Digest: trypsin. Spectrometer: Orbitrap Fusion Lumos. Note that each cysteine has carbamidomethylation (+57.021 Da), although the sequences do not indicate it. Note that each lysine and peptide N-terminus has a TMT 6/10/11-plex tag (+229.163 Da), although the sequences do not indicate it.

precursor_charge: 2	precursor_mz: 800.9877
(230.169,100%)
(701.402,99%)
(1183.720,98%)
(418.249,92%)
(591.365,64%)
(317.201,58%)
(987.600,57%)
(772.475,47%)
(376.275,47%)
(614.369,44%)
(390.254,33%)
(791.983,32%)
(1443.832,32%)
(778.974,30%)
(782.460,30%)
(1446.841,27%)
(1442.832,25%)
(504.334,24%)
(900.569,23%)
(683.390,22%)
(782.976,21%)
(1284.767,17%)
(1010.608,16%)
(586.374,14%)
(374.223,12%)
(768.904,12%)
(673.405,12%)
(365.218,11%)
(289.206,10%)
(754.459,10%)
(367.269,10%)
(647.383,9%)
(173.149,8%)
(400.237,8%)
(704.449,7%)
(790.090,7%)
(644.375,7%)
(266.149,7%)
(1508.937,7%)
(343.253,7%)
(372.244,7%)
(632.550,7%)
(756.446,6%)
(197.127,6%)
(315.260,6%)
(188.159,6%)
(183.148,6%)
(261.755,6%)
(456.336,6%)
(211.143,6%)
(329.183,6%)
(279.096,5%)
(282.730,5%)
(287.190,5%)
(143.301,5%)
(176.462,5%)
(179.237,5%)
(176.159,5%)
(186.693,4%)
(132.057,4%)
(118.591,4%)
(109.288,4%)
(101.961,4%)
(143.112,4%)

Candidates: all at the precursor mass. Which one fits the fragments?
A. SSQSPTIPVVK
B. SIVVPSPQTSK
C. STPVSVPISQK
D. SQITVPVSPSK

Best fit: C
In terms of matched b and y ions, the counts are 3 for A, 3 for B, 13 for C and 4 for D.

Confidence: 0.99
Explained peaks:
* 183.148 = internal-PI-CO
* 197.127 = internal-PV
* 211.143 = internal-PI
* 230.169 = tag ion
* 289.206 = a1
* 317.201 = b1
* 329.183 = internal-ISQ
* 376.275 = y1
* 390.254 = a2
* 400.237 = b2-H2O
* 418.249 = b2
* 504.334 = y2
* 586.374 = a4
* 591.365 = y3
* 614.369 = b4
* 673.405 = a5
* 683.390 = b5-H2O
* 701.402 = b5
* 704.449 = y4
* 782.460 = b6-H2O
* 791.983 = prec-H2O++
* 900.569 = y6
* 987.600 = y7
* 1010.608 = b8
* 1183.720 = y9
* 1284.767 = y10